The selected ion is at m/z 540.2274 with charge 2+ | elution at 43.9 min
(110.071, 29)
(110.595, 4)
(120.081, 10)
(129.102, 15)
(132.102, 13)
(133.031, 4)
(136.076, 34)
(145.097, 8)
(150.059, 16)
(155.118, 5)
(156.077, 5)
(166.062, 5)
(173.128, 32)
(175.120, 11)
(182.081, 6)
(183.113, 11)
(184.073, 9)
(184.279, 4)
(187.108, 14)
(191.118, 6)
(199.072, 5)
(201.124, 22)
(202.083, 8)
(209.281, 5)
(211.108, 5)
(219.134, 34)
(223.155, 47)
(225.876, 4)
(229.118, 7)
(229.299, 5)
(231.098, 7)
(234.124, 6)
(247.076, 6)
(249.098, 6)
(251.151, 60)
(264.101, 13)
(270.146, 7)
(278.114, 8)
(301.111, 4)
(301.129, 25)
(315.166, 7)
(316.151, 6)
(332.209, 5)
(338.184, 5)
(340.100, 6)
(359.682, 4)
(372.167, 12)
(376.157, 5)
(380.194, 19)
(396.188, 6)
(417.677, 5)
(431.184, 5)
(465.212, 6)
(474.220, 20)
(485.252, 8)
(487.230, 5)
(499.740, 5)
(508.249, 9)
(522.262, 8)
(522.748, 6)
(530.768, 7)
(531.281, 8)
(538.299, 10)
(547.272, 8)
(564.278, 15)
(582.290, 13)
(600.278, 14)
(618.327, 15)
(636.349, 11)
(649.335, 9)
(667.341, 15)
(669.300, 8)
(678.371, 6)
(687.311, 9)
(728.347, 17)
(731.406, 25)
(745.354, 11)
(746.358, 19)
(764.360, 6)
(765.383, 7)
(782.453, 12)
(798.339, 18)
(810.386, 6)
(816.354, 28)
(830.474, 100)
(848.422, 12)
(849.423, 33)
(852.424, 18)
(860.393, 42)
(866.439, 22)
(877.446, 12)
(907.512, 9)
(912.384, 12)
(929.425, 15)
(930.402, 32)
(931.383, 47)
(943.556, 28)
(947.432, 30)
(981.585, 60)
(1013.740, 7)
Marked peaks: 150.059 y1 +M, 264.101 y2 +N, 301.129 b2 +YH, 372.167 b3 +A, 485.252 b4 +L, 600.278 b5 +D, 687.311 b6 +S, 816.354 b7 +E, 930.402 b8 +N, 247.076 y2-NH3, 234.124 b4-H2O²⁺, 669.300 b6-H2O, 798.339 b7-H2O, 912.384 b8-H2O, 110.071 imm. H, 136.076 imm. Y
Leading candidate: YHALDSENM [0.99]
Modified residues: none | Theoretical neutral mass: 1078.4390 Da | Precursor mass error: +1.2 ppm | Bonds covered: 7 of 8 | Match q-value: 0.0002

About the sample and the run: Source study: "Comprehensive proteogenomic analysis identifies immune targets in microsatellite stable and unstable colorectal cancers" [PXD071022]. Material from Homo sapiens was analysed. Sample details: material: primary tumor tissue (colon); clinical group: colorectal adenocarcinoma; extract: HLA class I peptides (W6/32 immunoprecipitation). These peptides were analyzed without prior protease digestion. The spectra were recorded on Orbitrap Ascend.